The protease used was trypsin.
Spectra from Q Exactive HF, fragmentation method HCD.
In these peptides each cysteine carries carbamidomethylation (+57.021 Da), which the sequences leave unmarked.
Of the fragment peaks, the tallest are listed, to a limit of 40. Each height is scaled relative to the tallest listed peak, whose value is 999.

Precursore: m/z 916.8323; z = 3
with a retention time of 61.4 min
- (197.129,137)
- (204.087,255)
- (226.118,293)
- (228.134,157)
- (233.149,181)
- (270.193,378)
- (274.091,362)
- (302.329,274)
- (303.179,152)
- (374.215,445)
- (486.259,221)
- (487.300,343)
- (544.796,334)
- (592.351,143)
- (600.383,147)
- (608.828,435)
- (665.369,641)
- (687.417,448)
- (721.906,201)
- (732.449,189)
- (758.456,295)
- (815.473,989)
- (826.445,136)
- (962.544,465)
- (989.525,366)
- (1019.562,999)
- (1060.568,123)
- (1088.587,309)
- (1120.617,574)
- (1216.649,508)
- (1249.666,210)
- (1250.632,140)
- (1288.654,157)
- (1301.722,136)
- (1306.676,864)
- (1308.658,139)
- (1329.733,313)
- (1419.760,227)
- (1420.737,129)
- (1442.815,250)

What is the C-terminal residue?
R = arginine.

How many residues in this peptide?
Number of residues: 25.

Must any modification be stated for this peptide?
No reportable modification.

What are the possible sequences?
RLPPQFSYVQLLGETGFGASILAQR, 99%

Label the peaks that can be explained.
int(PQ) = 226.118, int(VQ) = 228.134, b2 = 270.193, y2 = 303.179, y3 = 374.215, b8-18^2 = 486.259, y4 = 487.300, b9^2 = 544.796, b5 = 592.351, y5 = 600.383, b10^2 = 608.828, b11^2 = 665.369, y6 = 687.417, b12^2 = 721.906, y7 = 758.456, y8 = 815.473, y9 = 962.544, b8 = 989.525, y10 = 1019.562, b9 = 1088.587, y11 = 1120.617, b10 = 1216.649, y12 = 1249.666, y13-18 = 1288.654, y13 = 1306.676, b11 = 1329.733, y14 = 1419.760, b12 = 1442.815

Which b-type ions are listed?
b2, b5, b8, b9, b10, b11 and b12.